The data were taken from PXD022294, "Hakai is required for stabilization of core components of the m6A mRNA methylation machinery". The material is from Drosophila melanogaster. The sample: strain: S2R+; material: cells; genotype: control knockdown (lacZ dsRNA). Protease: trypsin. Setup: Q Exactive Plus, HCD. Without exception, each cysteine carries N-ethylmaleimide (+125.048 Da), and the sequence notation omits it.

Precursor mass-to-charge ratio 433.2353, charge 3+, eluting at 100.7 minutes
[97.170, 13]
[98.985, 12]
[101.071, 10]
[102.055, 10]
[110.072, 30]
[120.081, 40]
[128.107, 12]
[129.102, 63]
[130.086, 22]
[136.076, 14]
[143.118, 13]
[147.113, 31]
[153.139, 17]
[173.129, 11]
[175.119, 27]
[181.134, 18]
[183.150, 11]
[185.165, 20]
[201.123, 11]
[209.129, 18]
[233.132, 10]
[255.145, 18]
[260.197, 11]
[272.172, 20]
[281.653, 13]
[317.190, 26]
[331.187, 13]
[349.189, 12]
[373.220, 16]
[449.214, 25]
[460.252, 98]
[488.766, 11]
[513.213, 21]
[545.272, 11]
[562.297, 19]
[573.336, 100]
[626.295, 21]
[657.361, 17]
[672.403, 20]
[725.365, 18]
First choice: M(ox)LDHLVISTPR
Reliability: 0.99
Other candidates: none
Modifications: oxidation on M1
Backbone bonds with an ion: 7 of 10
Order not shown by the fragments: M1-H4
What each peak is: 110.072 [imm H], 173.129 [int. IS-CO], 175.119 [y1], 201.123 [int. IS], 233.132 [a2], 255.145 [y2-NH3], 272.172 [y2], 373.220 [y3], 449.214 [b4-CH4SO], 460.252 [y4], 513.213 [b4], 562.297 [b10^2+], 573.336 [y5], 626.295 [b5], 672.403 [y6], 725.365 [b6]